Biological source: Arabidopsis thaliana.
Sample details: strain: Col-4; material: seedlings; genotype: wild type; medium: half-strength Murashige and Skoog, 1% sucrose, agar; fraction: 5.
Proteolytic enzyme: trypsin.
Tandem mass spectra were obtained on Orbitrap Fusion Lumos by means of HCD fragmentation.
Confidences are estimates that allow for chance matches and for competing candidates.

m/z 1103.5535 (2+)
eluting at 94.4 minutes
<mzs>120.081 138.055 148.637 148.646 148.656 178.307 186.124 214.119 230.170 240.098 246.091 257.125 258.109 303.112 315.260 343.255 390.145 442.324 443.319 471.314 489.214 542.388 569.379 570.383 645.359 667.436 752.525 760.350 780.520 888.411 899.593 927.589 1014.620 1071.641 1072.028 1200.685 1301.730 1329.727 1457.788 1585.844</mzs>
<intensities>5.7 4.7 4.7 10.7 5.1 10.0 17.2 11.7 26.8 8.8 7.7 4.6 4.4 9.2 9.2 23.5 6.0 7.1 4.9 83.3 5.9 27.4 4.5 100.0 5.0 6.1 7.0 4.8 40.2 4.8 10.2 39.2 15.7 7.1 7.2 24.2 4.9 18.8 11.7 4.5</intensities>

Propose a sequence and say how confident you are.
[+229.1629]-IQVPLFSGEEQQSGMNVN
Probability correct: 99%
Close rivals: n/a

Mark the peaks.
imm. F	120.081
y2-H2O	214.119
intact tag	230.170
internal-EQ-H2O	240.098
internal-MN	246.091
internal-QQ	257.125
internal-EQ	258.109
internal-GMN	303.112
a1	315.260
b1	343.255
internal-SGMN	390.145
a2	443.319
b2	471.314
a3	542.388
b3	570.383
b4	667.436
a5	752.525
b5	780.520
a6	899.593
b6	927.589
b7	1014.620
b8	1071.641
b9	1200.685
a10	1301.730
b10	1329.727
b11	1457.788
b12	1585.844

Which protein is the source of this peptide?
(thale cress) hypothetical protein (At1g21670, A0A178WNC1), residues 128 to 145.

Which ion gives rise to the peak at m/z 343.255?
Ion: b1. m/z: 343.255. Corresponds to the first residue (I), charge 1+.

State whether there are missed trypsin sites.
No.

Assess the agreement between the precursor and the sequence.
m/z (calc) = 1103.5542; error = -0.6 ppm.